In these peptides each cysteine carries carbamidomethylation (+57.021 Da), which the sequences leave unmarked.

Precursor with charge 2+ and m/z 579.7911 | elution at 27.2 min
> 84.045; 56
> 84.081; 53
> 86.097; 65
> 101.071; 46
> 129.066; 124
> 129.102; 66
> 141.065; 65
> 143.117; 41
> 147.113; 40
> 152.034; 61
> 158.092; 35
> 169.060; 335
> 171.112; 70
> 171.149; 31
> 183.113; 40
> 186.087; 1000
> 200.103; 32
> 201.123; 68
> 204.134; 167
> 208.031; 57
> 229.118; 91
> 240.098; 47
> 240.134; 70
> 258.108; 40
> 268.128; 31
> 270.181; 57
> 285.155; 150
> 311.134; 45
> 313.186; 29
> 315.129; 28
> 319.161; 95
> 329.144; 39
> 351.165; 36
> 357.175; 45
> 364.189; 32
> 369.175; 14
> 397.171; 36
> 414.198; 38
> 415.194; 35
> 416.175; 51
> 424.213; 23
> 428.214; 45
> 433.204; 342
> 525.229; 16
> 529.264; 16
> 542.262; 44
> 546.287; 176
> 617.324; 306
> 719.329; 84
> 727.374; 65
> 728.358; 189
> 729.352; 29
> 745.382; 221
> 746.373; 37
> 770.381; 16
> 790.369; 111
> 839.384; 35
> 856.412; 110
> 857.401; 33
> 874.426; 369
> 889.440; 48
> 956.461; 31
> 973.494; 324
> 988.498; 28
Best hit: GQVEQAINDGK, probability 99%
Elemental formula: C47H79N15O19
Calculated mass: 1157.5677 Da
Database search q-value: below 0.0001
Protein match: Integral membrane protein (RAM_06530, A0A9R0NSD3)
Protein positions: 101-111
Peak labels: {"y1": 147.113, "y2": 204.134, "y3": 319.161, "y4": 433.204, "y5": 546.287, "y6": 617.324, "y7": 745.382, "y8": 874.426, "y9": 973.494, "b2": 186.087, "b3": 285.155, "b4": 414.198, "b5": 542.262, "y1-H2O": 129.102, "y4-H2O": 415.194, "y4-NH3": 416.175, "y5-NH3": 529.264, "y7-H2O": 727.374, "y7-NH3": 728.358, "y7-H2O 2+": 364.189, "y8-H2O": 856.412, "y8-NH3": 857.401, "y9-NH3": 956.461, "b2-NH3": 169.060, "b3-NH3": 268.128, "b4-NH3": 397.171, "b5-NH3": 525.229, "a2": 158.092, "int QA": 200.103, "int VE-CO": 201.123, "int VE": 229.118, "int EQ-H2O": 240.098, "int EQ": 258.108, "int EQA-H2O": 311.134, "int QAI": 313.186, "int EQA": 329.144, "int QVE": 357.175, "int VEQA": 428.214, "E-H2O immonium": 84.045, "K-NH3 immonium": 84.081, "L/I immonium": 86.097, "Q immonium": 101.071}
Further peaks fit a co-eluting peptide: AVVVAGSAEEAR, 2+, precursor 579.81. Ions: b2 171.112, b3 270.181, y7 719.329, y8 790.369, y9 889.440, y10 988.498

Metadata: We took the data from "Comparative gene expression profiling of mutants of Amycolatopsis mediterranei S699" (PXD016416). Material from Amycolatopsis mediterranei S699 was analysed. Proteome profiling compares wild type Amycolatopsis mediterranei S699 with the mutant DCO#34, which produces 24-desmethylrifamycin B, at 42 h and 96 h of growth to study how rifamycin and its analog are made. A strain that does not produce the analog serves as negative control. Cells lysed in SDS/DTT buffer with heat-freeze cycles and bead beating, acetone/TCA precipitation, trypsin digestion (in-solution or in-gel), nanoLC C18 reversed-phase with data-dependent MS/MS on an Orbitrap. The sample: material: cells. Digestion enzyme: trypsin. The spectra were recorded on Q Exactive.